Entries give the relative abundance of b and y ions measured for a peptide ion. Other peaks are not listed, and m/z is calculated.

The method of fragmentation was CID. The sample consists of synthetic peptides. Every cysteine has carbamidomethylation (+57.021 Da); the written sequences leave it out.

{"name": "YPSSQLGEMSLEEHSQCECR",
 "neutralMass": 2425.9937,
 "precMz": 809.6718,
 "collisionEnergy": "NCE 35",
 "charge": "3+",
 "ms2": {"876.343": [100.00, "y14^2"], "1083.946": [90.64, "y18^2"], "932.885": [60.43, "y15^2"], "1040.430": [39.57, "y17^2"], "839.313": [36.47, "y6"], "783.311": [19.79, "y12^2"], "996.914": [16.67, "y16^2"], "1132.472": [13.54, "y19^2"], "976.372": [12.50, "y7"], "717.790": [10.41, "y11^2"], "1046.933": [10.41, "b18^2"], "335.150": [9.38, "y2"], "488.690": [9.38, "y7^2"], "752.281": [9.38, "y5"], "847.832": [9.38, "y13^2"], "1105.415": [9.38, "y8"], "624.223": [8.34, "y4"], "676.330": [8.34, "b6"], "794.851": [8.34, "b14^2"], "553.211": [7.29, "y8^2"], "563.246": [5.21, "b5"], "617.732": [5.21, "y9^2"], "674.274": [5.21, "y10^2"], "1234.458": [5.21, "y9"], "862.394": [4.17, "b8"], "261.123": [3.12, "b2"], "464.192": [3.12, "y3"], "733.352": [3.12, "b7"], "902.396": [3.12, "b16^2"], "993.435": [3.12, "b9"], "1080.467": [3.12, "b10"], "1322.593": [3.12, "b12"], "1451.636": [3.12, "b13"], "348.155": [2.08, "b3"], "838.367": [2.08, "b15^2"], "1193.551": [2.08, "b11"], "1434.574": [2.08, "y11"], "435.187": [1.04, "b4"], "982.412": [1.04, "b17^2"], "1126.948": [1.04, "b19^2"]}}

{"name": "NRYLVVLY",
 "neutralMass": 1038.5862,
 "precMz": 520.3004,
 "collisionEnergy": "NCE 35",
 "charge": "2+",
 "ms2": {"429.763": [100.00, "b7^2"], "745.436": [58.01, "b6"], "858.520": [54.00, "b7"], "295.165": [33.01, "y2"], "646.367": [32.01, "b5"], "182.081": [24.00, "y1"], "394.234": [18.01, "y3"], "373.221": [10.00, "b6^2"], "547.299": [5.00, "b4"], "493.302": [4.00, "y4"], "271.151": [2.00, "b2"], "769.449": [2.00, "y6"]}}

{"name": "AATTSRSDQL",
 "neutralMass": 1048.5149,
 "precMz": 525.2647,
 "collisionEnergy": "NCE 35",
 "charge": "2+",
 "ms2": {"459.717": [100.00, "b9^2"], "454.228": [72.71, "y8^2"], "705.353": [21.22, "y6"], "790.369": [18.18, "b8"], "806.400": [18.18, "y7"], "588.310": [15.15, "b6"], "907.448": [15.15, "y8"], "918.428": [15.15, "b9"], "675.342": [12.12, "b7"], "244.129": [9.09, "b3"], "462.219": [9.09, "y4"], "260.160": [6.06, "y2"], "489.746": [6.06, "y9^2"], "618.321": [6.06, "y5"], "375.187": [3.03, "y3"], "432.209": [3.03, "b5"]}}

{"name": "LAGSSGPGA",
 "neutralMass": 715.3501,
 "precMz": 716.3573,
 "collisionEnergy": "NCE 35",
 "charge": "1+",
 "ms2": {"532.236": [100.00, "y7"], "388.183": [85.01, "y5"], "244.129": [49.00, "y3"], "301.151": [45.00, "y4"], "473.235": [40.99, "b6"], "627.310": [40.99, "b8"], "475.215": [24.00, "y6"], "603.273": [20.00, "y8"], "416.214": [15.00, "b5"], "570.288": [6.00, "b7"]}}

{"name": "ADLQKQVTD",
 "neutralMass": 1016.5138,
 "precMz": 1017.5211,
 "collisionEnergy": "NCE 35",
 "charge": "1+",
 "ms2": {"783.436": [100.00, "b7"], "884.484": [49.00, "b8"], "684.367": [37.99, "b6"], "831.457": [37.99, "y7"], "590.314": [14.00, "y5"], "556.309": [13.00, "b5"], "428.214": [10.00, "b4"], "300.155": [2.00, "b3"], "718.373": [2.00, "y6"]}}

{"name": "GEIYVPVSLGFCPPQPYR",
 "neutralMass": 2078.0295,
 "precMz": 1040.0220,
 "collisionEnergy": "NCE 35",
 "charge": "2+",
 "ms2": {"1517.757": [100.00, "y13"], "757.399": [52.98, "y6"], "1322.645": [42.99, "b12"], "1121.520": [33.01, "y9"], "758.408": [25.00, "b7"], "759.382": [25.00, "y13^2"], "917.430": [21.00, "y7"], "562.287": [18.99, "b5"], "1321.636": [13.00, "y11"], "958.524": [12.00, "b9"], "435.235": [10.00, "y3"], "808.916": [10.00, "y14^2"], "1162.614": [9.00, "b11"], "1644.809": [8.00, "b15"], "1064.498": [7.00, "y8"], "1015.546": [5.00, "b10"], "1234.604": [5.00, "y10"], "563.294": [4.00, "y4"], "890.448": [4.00, "y15^2"], "1420.704": [4.00, "y12"], "463.219": [3.00, "b4"], "660.346": [3.00, "y5"], "845.440": [3.00, "b8"], "1616.825": [3.00, "y14"], "1419.698": [2.00, "b13"], "1904.925": [2.00, "b17"], "659.340": [1.00, "b6"]}}

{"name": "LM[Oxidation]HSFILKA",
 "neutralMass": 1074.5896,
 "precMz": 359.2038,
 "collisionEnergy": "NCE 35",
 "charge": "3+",
 "ms2": {"444.318": [100.00, "y4"], "481.760": [93.75, "y8^2"], "331.234": [84.38, "y3"], "316.647": [34.38, "b5^2"], "632.286": [25.00, "b5"], "243.112": [18.75, "b4^2"], "398.186": [18.75, "b3"], "222.663": [15.62, "y4^2"], "296.197": [15.62, "y5^2"], "339.713": [15.62, "y6^2"], "408.242": [15.62, "y7^2"], "373.189": [12.50, "b6^2"], "493.778": [12.50, "b8^2"], "218.150": [9.38, "y2"], "591.386": [9.38, "y5"], "745.370": [9.38, "b6"], "199.596": [6.25, "b3^2"], "261.127": [6.25, "b2"], "485.218": [3.12, "b4"], "858.454": [3.12, "b7"]}}

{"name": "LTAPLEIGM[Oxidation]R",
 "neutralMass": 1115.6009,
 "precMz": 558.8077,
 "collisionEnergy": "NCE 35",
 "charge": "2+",
 "ms2": {"416.223": [100.00, "y7^2"], "451.742": [100.00, "y8^2"], "831.439": [93.02, "y7"], "902.476": [34.01, "y8"], "379.176": [18.99, "y3"], "492.260": [16.00, "y4"], "621.302": [13.00, "y5"], "502.266": [8.00, "y9^2"], "625.356": [8.00, "b6"], "738.440": [7.00, "b7"], "215.139": [6.00, "b2"], "496.313": [6.00, "b5"], "286.176": [4.00, "b3"], "734.387": [4.00, "y6"], "322.154": [2.00, "y2"], "942.496": [2.00, "b9"], "1003.524": [2.00, "y9"], "367.697": [1.00, "y6^2"], "383.229": [1.00, "b4"]}}

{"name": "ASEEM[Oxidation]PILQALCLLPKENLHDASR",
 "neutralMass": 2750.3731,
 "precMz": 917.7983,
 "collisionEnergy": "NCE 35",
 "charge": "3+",
 "ms2": {"1094.599": [100.00, "y19^2"], "989.531": [16.00, "y17^2"], "868.959": [14.00, "y15^2"], "905.976": [9.00, "b16^2"], "583.799": [8.00, "y10^2"], "1232.638": [8.00, "y21^2"], "1027.518": [7.00, "b18^2"], "1168.117": [7.00, "y20^2"], "564.197": [5.00, "b5"], "833.441": [5.00, "y14^2"], "1166.591": [5.00, "y10"], "640.341": [4.00, "y11^2"], "774.334": [4.00, "b7"], "887.418": [4.00, "b8"], "932.989": [4.00, "y16^2"], "1046.073": [4.00, "y18^2"], "1086.514": [4.00, "b10"], "585.274": [3.00, "y5"], "1245.622": [3.00, "b22^2"], "333.188": [2.00, "y3"], "776.899": [2.00, "y13^2"], "812.401": [2.00, "y7"], "941.444": [2.00, "y8"], "1015.477": [2.00, "b9"], "1199.598": [2.00, "b11"], "417.162": [1.00, "b4"], "698.358": [1.00, "y6"], "1279.675": [1.00, "y11"]}}

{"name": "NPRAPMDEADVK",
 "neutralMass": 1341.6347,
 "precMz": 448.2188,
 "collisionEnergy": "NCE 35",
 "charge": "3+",
 "ms2": {"439.241": [100.00, "b4"], "549.238": [85.99, "b10^2"], "246.181": [60.99, "y2"], "676.315": [49.00, "y6"], "614.803": [46.00, "y11^2"], "432.245": [25.00, "y4"], "561.288": [23.00, "y5"], "334.171": [17.00, "b6^2"], "338.661": [16.00, "y6^2"], "268.651": [14.00, "b5^2"], "391.684": [13.00, "b7^2"], "491.724": [13.00, "b9^2"], "456.206": [7.00, "b8^2"], "667.334": [7.00, "b6"], "782.361": [7.00, "b7"], "361.208": [6.00, "y3"], "368.204": [6.00, "b3"], "566.277": [6.00, "y10^2"], "147.113": [5.00, "y1"], "404.181": [5.00, "y7^2"], "488.226": [5.00, "y9^2"], "598.772": [4.00, "b11^2"], "807.355": [4.00, "y7"], "212.103": [3.00, "b2"], "220.124": [3.00, "b4^2"], "536.294": [3.00, "b5"], "184.606": [2.00, "b3^2"], "216.626": [2.00, "y4^2"], "281.148": [2.00, "y5^2"], "904.408": [1.00, "y8"]}}

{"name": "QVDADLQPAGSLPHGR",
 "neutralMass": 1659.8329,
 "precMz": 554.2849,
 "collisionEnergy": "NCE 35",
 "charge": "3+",
 "ms2": {"446.243": [100.00, "y9^2"], "717.360": [46.02, "y14^2"], "624.328": [38.09, "y12^2"], "466.252": [28.56, "y4"], "510.273": [25.39, "y10^2"], "566.815": [23.80, "y11^2"], "723.390": [20.63, "y7"], "891.480": [15.87, "y9"], "659.847": [12.70, "y13^2"], "397.717": [9.52, "y8^2"], "369.199": [6.35, "y3"], "715.357": [6.35, "b14^2"], "770.368": [6.35, "b7"], "938.458": [6.35, "b9"], "233.630": [4.76, "y4^2"], "362.198": [4.76, "y7^2"], "666.368": [4.76, "y6"], "228.134": [3.17, "b2"], "232.140": [3.17, "y2"], "333.688": [3.17, "y6^2"], "529.225": [3.17, "b5"], "642.309": [3.17, "b6"], "766.894": [3.17, "y15^2"], "290.172": [1.59, "y5^2"], "343.161": [1.59, "b3"]}}

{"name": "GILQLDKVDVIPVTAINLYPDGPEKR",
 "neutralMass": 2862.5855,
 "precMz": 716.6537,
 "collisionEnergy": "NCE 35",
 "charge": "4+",
 "ms2": {"835.449": [100.00, "y15^2"], "557.302": [31.01, "y15^3"], "597.858": [18.99, "b11^2"], "541.316": [10.00, "b10^2"], "1081.625": [9.00, "b10"], "1194.709": [6.00, "b11"], "1082.125": [5.00, "b20^2"], "891.991": [4.00, "y16^2"], "594.804": [3.00, "y10^2"], "737.388": [3.00, "y13^2"], "982.557": [3.00, "b9"], "491.782": [2.00, "b9^2"], "651.346": [2.00, "y11^2"], "786.923": [2.00, "y14^2"], "999.039": [2.00, "y18^2"], "860.806": [1.00, "y23^3"], "941.525": [1.00, "y17^2"]}}